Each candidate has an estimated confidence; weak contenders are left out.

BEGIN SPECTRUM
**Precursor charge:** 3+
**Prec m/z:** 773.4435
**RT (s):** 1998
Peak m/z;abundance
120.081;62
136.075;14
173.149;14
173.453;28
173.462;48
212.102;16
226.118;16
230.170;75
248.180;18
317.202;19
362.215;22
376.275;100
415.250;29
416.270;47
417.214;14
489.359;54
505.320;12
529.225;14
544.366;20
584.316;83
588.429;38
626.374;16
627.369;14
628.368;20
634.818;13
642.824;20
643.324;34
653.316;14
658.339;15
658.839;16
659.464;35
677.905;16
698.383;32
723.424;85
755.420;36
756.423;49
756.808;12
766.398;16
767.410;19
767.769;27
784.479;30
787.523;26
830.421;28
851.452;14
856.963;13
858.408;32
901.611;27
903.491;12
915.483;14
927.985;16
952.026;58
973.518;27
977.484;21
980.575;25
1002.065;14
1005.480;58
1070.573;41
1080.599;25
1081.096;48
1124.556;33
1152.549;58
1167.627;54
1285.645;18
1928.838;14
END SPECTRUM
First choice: [+229.1629]-SVPNQPSTNEILQAVLK[+229.1629] with a sodium ion in place of a proton (+21.982 Da) (unlocalised)
Reliability: 0.90
Protein: Proteasome adapter and scaffold protein ECM29 (ECPAS, Q5VYK3)
Interpreted peaks:
376.28: y1
489.36: y2
588.43: y3
659.46: y4
787.52: y5
903.49: y14^2
952.03: y15^2
317.20: b1
416.27: b2
627.37: b4
755.42: b5
767.77: prec-17^3
230.17: cleaved tag

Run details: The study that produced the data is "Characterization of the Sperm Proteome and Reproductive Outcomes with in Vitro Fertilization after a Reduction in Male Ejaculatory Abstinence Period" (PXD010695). The sample was taken from Homo sapiens. Protease used: trypsin. The fragmentation method was HCD, and the measurements were made on Orbitrap Fusion.